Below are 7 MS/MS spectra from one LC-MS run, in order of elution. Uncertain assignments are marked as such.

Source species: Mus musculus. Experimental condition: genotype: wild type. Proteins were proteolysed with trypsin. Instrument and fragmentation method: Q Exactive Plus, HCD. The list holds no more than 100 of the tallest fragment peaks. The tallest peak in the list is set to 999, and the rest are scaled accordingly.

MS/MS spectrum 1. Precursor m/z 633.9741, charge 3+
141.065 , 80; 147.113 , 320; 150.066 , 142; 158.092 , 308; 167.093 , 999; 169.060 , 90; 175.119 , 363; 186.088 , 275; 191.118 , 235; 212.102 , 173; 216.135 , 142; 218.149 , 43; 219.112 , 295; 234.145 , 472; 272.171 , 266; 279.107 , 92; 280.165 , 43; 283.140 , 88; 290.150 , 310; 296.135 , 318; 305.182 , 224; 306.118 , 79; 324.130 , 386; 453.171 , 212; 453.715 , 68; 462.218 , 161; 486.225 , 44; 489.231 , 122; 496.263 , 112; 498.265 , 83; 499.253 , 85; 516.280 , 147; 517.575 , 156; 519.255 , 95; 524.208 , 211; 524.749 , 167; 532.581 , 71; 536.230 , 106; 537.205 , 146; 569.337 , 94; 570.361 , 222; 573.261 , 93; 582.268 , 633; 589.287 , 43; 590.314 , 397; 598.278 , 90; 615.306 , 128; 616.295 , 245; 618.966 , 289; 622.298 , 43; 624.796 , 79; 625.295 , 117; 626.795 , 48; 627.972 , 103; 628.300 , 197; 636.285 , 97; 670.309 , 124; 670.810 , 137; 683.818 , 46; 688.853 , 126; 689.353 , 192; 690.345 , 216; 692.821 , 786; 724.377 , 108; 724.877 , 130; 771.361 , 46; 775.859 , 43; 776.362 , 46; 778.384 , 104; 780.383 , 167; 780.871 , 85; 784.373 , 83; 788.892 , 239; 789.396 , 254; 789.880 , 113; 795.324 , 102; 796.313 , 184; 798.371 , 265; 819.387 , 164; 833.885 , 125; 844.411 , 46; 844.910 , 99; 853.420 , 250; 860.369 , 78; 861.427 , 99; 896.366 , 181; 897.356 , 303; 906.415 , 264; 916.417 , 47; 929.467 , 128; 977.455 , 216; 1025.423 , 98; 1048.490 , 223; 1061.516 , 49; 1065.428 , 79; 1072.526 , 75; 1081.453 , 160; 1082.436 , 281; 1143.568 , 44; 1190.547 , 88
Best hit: H(+57.02)EEAPGHRPTTNPNASK
Probability: 60%
Other candidates: (+57.02)-HEEAPGHRPTTNPNASK 25%
The fragments leave the site open.
Assigned peaks for the leading candidate: y1 = 147.113, y2 = 234.145, y3 = 305.182, y5 = 516.280, y9 = 929.467, y13++ = 688.853, y14++ = 724.377, y15++ = 788.892, y16++ = 853.420, b2 = 324.130, b3 = 453.171, b4 = 524.208, b8++ = 486.225, b12++ = 692.821, b14++ = 798.371, b15++ = 833.885, y2-H2O = 216.135, y5-H2O = 498.265, y5-NH3 = 499.253, y15-NH3++ = 780.383, y16-H2O++ = 844.411, y16-NH3++ = 844.910, b2-H2O = 306.118, b11-H2O++ = 626.795, b12-H2O++ = 683.818, a1 = 167.093, a2 = 296.135, precursor-H2O+++ = 627.972, precursor-NH3+++ = 628.300, int. PNA = 283.140, int. PTTNPN = 625.295, y13++ isotope = 689.353, y14++ isotope = 724.877, y15++ isotope = 789.396

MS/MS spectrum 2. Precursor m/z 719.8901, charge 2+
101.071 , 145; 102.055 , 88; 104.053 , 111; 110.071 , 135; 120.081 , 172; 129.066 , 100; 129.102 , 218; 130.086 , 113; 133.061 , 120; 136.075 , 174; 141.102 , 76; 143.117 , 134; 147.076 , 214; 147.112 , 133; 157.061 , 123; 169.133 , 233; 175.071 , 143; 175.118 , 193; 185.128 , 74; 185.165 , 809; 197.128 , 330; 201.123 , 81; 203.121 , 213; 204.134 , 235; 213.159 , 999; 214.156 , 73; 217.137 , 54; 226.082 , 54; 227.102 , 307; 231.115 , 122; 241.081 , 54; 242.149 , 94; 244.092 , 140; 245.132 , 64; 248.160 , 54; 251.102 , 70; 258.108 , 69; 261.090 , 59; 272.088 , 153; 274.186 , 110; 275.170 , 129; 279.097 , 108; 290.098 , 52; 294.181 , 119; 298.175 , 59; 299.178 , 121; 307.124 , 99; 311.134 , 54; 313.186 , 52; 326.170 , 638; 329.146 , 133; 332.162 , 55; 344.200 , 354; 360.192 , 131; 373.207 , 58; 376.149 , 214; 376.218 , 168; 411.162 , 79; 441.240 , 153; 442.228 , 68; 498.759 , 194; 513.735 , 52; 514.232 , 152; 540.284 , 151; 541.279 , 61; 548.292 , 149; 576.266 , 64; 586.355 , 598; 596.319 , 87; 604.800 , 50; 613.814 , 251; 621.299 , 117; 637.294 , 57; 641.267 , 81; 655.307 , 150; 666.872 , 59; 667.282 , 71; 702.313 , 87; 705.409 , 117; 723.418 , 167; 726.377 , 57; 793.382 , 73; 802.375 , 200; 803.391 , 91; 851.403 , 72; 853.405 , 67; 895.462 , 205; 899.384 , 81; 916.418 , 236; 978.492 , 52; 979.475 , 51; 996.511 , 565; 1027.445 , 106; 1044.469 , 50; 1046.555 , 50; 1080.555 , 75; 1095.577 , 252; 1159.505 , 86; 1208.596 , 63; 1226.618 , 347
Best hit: unidentified

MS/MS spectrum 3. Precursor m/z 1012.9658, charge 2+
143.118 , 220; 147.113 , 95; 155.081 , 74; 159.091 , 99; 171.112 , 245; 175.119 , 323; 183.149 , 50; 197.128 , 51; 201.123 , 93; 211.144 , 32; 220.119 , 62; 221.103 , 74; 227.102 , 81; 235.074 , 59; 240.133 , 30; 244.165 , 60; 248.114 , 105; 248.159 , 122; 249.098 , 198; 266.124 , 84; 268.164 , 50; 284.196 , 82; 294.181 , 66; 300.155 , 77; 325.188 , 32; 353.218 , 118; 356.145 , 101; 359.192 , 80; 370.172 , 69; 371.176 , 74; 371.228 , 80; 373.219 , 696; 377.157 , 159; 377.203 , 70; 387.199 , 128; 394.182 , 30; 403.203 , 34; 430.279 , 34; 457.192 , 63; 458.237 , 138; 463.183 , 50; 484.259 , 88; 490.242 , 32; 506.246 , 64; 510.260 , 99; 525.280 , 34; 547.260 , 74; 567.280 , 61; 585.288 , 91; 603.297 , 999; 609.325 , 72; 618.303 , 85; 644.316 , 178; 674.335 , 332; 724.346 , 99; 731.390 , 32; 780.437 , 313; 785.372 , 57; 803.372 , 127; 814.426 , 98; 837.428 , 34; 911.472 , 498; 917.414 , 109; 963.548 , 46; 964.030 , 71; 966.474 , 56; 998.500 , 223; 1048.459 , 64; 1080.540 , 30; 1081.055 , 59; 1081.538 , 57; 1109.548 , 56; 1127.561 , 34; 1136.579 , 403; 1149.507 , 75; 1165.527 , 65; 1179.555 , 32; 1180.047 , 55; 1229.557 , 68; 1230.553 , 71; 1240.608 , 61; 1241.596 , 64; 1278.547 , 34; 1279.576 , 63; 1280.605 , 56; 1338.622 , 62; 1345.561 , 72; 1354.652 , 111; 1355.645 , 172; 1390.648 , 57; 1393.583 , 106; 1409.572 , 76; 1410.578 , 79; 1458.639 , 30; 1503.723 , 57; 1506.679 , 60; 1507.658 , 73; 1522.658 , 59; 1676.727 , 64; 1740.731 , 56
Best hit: AVISM(+15.99)LN(+0.98)ETMNEAPEETK picked at isotope +1
Probability: 90%
Assigned peaks: y1 = 147.113, y2 = 248.159, y3 = 377.203, y4 = 506.246, y5 = 603.297, y6 = 674.335, y7 = 803.372, y8 = 917.414, y9 = 1048.459, y10 = 1149.507, y11 = 1278.547, y12 = 1393.583, y15 = 1740.731, b2 = 171.112, b3 = 284.196, b4 = 371.228, y3-H2O = 359.192, y5-H2O = 585.288, y7-H2O = 785.372, y15-CH4SO = 1676.727, b4-H2O = 353.218, a2 = 143.118, int. PEE = 356.145, int. PEET = 457.192, int. SM(+15.99)LN(+0.98) = 463.183

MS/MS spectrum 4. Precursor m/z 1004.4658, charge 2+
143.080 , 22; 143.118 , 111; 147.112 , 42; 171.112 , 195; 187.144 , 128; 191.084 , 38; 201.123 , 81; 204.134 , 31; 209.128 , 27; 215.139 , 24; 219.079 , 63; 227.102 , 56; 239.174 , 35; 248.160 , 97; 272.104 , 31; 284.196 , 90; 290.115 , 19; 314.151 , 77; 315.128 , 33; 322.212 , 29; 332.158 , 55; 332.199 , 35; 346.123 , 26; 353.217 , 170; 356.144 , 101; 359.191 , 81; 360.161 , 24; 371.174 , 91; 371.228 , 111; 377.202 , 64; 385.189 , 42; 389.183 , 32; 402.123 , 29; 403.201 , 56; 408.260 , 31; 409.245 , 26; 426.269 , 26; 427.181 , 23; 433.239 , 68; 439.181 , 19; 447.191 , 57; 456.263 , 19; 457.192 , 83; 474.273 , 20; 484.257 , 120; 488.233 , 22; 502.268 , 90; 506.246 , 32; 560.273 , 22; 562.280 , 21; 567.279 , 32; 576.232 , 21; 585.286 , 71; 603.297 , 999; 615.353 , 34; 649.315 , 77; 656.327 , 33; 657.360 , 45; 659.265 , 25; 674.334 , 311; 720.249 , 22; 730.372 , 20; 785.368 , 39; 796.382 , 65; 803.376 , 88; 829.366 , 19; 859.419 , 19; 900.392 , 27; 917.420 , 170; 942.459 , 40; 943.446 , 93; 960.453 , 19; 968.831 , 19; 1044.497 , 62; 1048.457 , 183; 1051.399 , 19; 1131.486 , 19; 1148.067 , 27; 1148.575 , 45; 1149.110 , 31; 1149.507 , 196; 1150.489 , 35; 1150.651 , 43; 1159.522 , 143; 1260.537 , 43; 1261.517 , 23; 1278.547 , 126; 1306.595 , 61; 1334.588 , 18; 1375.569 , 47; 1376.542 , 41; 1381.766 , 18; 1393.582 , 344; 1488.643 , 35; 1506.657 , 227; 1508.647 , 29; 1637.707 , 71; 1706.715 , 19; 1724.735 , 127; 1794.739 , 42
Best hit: AVISMLN(+0.98)ETMNEAPEETK
Probability: 99%
Assigned peaks: y1 = 147.112, y2 = 248.160, y3 = 377.202, y4 = 506.246, y5 = 603.297, y6 = 674.334, y7 = 803.376, y8 = 917.420, y9 = 1048.457, y10 = 1149.507, y11 = 1278.547, y12 = 1393.582, y13 = 1506.657, y14 = 1637.707, y15 = 1724.735, b2 = 171.112, b3 = 284.196, b4 = 371.228, b5 = 502.268, b6 = 615.353, b7 = 730.372, b8 = 859.419, b12 = 1334.588, y3-H2O = 359.191, y4-H2O = 488.233, y5-H2O = 585.286, y6-H2O = 656.327, y7-H2O = 785.368, y8-NH3 = 900.392, y10-H2O = 1131.486, y11-H2O = 1260.537, y11-NH3 = 1261.517, y12-H2O = 1375.569, y12-NH3 = 1376.542, y13-H2O = 1488.643, y15-H2O = 1706.715, b4-H2O = 353.217, b5-H2O = 484.257, b9-H2O = 942.459, b9-NH3 = 943.446, a2 = 143.118, a5 = 474.273, a12 = 1306.595, int. SM-CO = 191.084, int. IS = 201.123, int. SM = 219.079, int. PE = 227.102, int. NEA = 315.128, int. N(+0.98)ET = 346.123, int. PEE = 356.144, int. MLN(+0.98) = 360.161, int. EAPE = 427.181, int. SMLN(+0.98) = 447.191, int. PEET = 457.192

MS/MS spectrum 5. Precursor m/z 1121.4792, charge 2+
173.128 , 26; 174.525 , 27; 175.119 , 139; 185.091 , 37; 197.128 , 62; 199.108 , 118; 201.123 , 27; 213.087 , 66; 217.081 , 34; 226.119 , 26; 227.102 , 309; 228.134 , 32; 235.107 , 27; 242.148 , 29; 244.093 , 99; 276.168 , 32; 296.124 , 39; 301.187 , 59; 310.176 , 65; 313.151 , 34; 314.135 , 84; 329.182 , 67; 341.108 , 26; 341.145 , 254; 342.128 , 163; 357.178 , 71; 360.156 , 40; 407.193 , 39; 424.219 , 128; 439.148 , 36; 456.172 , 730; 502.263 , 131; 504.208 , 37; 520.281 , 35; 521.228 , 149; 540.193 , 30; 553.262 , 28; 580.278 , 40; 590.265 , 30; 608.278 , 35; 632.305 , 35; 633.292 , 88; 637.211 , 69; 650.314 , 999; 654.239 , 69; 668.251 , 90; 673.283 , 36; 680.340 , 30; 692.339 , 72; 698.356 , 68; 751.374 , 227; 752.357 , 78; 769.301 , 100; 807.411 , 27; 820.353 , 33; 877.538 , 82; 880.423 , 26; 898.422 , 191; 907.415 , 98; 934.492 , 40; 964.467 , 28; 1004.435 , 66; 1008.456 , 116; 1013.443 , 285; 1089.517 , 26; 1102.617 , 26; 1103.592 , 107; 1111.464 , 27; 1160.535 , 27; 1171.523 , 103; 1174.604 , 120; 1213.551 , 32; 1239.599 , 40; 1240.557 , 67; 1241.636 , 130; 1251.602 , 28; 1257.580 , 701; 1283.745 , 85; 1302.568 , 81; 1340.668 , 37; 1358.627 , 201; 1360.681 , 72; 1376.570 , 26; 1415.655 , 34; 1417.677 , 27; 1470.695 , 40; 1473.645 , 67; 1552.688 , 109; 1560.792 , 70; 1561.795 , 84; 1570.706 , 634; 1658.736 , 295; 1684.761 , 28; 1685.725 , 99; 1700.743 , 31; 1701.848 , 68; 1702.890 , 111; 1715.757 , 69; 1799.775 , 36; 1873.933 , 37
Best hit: DTPENN(+0.98)PDTPFDFTPENYK
Probability: 65%
Other candidates: DTPEN(+0.98)NPDTPFDFTPENYK 35%
The fragments leave the site open.
Assigned peaks for the leading candidate: y2 = 310.176, y3 = 424.219, y4 = 553.262, y5 = 650.314, y7 = 898.422, y9 = 1160.535, y10 = 1257.580, y11 = 1358.627, y12 = 1473.645, y13 = 1570.706, y14 = 1685.725, y15 = 1799.775, b2 = 217.081, b3 = 314.135, b7 = 769.301, y3-NH3 = 407.193, y5-H2O = 632.305, y5-NH3 = 633.292, y7-H2O = 880.423, y10-NH3 = 1240.557, y13-H2O = 1552.688, y17-H2O++ = 1004.435, b3-H2O = 296.124, b5-NH3 = 540.193, b6-H2O = 654.239, int. N(+0.98)P-CO = 185.091, int. TP = 199.108, int. N(+0.98)P = 213.087, int. PE = 227.102, int. EN = 244.093, int. PEN = 341.145, int. PFD = 360.156, int. PENN(+0.98) = 456.172, int. PENY = 504.208, int. PENN(+0.98)PD = 668.251, int. PDTPFD = 673.283

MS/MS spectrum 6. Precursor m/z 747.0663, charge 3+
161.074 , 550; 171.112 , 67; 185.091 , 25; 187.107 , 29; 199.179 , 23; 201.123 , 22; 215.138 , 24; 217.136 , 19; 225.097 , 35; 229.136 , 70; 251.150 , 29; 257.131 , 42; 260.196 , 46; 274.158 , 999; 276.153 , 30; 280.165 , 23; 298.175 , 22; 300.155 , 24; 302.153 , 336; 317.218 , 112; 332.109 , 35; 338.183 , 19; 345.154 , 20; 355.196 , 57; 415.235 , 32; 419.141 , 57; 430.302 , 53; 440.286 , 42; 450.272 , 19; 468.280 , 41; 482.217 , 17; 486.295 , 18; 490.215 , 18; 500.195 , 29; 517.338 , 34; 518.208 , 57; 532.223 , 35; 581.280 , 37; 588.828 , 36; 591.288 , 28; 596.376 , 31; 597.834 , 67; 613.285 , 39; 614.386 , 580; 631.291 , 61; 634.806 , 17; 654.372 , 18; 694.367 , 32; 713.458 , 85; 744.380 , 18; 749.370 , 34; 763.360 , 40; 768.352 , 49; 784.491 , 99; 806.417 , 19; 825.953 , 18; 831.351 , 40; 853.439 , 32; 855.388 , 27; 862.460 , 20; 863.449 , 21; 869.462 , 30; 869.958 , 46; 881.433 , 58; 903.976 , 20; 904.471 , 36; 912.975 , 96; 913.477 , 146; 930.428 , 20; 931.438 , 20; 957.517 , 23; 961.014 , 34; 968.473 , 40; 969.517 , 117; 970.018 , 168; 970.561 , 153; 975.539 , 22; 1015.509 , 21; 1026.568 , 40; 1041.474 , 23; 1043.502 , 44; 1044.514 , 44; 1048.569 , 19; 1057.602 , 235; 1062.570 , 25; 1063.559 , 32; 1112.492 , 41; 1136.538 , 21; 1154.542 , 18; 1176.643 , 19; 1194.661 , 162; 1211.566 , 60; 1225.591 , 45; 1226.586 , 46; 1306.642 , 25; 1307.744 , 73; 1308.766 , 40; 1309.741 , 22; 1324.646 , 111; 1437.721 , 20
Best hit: (+57.02)-MLISSEDVLHSWAVPSLGLK
Probability: 65%
Other candidates: none of these 35%
Assigned peaks: y2 = 260.196, y3 = 317.218, y4 = 430.302, y5 = 517.338, y6 = 614.386, y7 = 713.458, y8 = 784.491, y9 = 970.561, y10 = 1057.602, y11 = 1194.661, y11++ = 597.834, y12 = 1307.744, y12++ = 654.372, y16++ = 869.462, y17++ = 912.975, y18++ = 969.517, b2 = 302.153, b3 = 415.235, y6-H2O = 596.376, y11-H2O = 1176.643, y11-H2O++ = 588.828, y17-H2O++ = 903.976, y17-NH3++ = 904.471, y18-NH3++ = 961.014, a1 = 161.074, a2 = 274.158, int. AV = 171.112, int. PS = 185.091, int. IS = 201.123, int. HS = 225.097, int. LH = 251.150, int. PSL-H2O = 280.165, int. PSL = 298.175, int. SED = 332.109, int. LHS = 338.183, int. SWA = 345.154, int. AVPS = 355.196, int. SSED = 419.141, int. PSLGL = 468.280, int. HSWA = 482.217, y16++ isotope = 869.958, y17++ isotope = 913.477, y18++ isotope = 970.018

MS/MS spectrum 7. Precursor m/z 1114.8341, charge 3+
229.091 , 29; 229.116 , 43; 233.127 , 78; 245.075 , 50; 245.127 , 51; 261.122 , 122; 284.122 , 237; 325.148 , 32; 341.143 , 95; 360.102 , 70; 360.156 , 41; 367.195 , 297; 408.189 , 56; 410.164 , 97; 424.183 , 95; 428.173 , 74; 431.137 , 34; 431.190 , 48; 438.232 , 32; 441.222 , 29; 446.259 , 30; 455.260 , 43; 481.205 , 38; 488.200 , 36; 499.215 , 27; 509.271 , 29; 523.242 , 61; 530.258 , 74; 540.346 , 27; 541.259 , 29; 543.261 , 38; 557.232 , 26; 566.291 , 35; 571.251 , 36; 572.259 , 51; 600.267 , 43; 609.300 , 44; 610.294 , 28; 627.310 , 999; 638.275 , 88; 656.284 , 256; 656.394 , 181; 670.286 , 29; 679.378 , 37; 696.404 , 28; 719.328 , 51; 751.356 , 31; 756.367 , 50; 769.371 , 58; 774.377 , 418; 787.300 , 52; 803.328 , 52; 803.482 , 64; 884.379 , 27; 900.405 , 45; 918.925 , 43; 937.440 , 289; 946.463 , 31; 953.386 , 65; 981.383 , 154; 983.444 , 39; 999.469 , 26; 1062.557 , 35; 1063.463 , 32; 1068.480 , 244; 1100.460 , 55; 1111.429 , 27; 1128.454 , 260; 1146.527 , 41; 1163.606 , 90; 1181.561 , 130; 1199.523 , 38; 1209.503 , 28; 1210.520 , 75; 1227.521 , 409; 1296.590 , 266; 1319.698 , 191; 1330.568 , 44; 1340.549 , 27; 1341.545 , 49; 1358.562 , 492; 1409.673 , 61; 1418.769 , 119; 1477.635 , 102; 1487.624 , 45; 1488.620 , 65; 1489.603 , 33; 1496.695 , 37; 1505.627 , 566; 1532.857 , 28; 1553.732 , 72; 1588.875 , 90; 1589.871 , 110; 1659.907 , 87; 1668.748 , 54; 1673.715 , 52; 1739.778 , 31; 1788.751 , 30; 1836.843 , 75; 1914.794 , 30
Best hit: DEDAENLGHFVMFPAN(+0.98)GSIDLMYFPYYGK picked at isotope +1
Probability: 90%
Assigned peaks: y3 = 367.195, y4 = 530.258, y5 = 627.310, y6 = 774.377, y7 = 937.440, y8 = 1068.480, y9 = 1181.561, y10 = 1296.590, y11 = 1409.673, y12 = 1496.695, y13 = 1553.732, y14 = 1668.748, y15 = 1739.778, y16 = 1836.843, y16++ = 918.925, b2 = 245.075, b3 = 360.102, b4 = 431.137, b7 = 787.300, b9 = 981.383, b10 = 1128.454, b11 = 1227.521, b12 = 1358.562, b13 = 1505.627, b15 = 1673.715, b16 = 1788.751, y17-H2O++ = 983.444, b10-NH3 = 1111.429, b11-H2O = 1209.503, b12-H2O = 1340.549, b12-NH3 = 1341.545, b13-H2O = 1487.624, b18-H2O = 1914.794, a9 = 953.386, a10 = 1100.460, a11 = 1199.523, a12 = 1330.568, a13 = 1477.635, int. ID = 229.116, int. PY-CO = 233.127, int. FP = 245.127, int. PY = 261.122, int. PAN(+0.98) = 284.122, int. PAN(+0.98)G = 341.143, int. DLM = 360.156, int. YFP = 408.189, int. PYY = 424.183, int. PAN(+0.98)GS = 428.173, int. FPAN(+0.98) = 431.190, int. GHFV = 441.222, int. PYYG = 481.205, int. PAN(+0.98)GSI = 541.259, int. YFPY = 571.251, int. YFPY isotope = 572.259, b13-H2O isotope = 1488.620